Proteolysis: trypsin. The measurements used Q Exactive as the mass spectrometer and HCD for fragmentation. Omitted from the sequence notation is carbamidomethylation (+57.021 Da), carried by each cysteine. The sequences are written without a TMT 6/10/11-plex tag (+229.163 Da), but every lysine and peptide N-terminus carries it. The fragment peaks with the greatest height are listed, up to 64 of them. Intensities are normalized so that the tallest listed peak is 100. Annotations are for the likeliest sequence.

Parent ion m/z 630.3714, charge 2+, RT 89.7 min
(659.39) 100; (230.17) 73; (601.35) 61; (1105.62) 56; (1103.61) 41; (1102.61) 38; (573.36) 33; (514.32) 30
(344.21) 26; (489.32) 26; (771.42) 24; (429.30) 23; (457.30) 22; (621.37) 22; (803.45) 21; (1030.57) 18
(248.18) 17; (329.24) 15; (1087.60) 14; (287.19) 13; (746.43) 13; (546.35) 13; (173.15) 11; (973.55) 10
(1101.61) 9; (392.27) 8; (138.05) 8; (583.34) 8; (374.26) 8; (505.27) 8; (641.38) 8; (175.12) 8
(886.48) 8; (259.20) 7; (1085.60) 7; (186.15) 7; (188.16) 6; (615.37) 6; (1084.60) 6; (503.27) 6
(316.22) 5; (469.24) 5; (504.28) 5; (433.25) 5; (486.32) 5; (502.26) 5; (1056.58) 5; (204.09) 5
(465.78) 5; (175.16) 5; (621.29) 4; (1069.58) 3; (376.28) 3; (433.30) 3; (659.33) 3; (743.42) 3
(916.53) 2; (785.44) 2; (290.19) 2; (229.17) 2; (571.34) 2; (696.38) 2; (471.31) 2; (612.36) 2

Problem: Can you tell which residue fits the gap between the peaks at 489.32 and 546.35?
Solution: The step is 57.03; glycine (G) has residue mass 57.02 and matches it.

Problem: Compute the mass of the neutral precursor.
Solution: In daltons, 1258.728, from (m/z − 1.00728) × 2.

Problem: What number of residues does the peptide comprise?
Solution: It has 9 residues.

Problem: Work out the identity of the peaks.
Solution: y4 (659.39), whole tag (230.17), b5 (601.35), a5 (573.36), b4 (514.32), b2 (344.21), y2 (489.32), b7 (771.42), a3 (429.30), b3 (457.30), precursor-18^2 (621.37), y6 (803.45), b1 (287.19), y5 (746.43), y3 (546.35), y8 (973.55), b5-18 (583.34), y4-18 (641.38), a1 (259.20), a2 (316.22), a4 (486.32), y1 (376.28), a7 (743.42), y7 (916.53), y6-18 (785.44), b6-18 (696.38), y2-18 (471.31)

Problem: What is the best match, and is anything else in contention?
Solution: GGLGSP[Oxidation]GP[Oxidation]K - 90%

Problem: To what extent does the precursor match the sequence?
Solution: Against the calculated m/z of 630.3716, the error is -0.4 ppm.

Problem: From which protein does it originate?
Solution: Collagen alpha-1(III) chain (COL3A1, P02461), residues 732 to 740.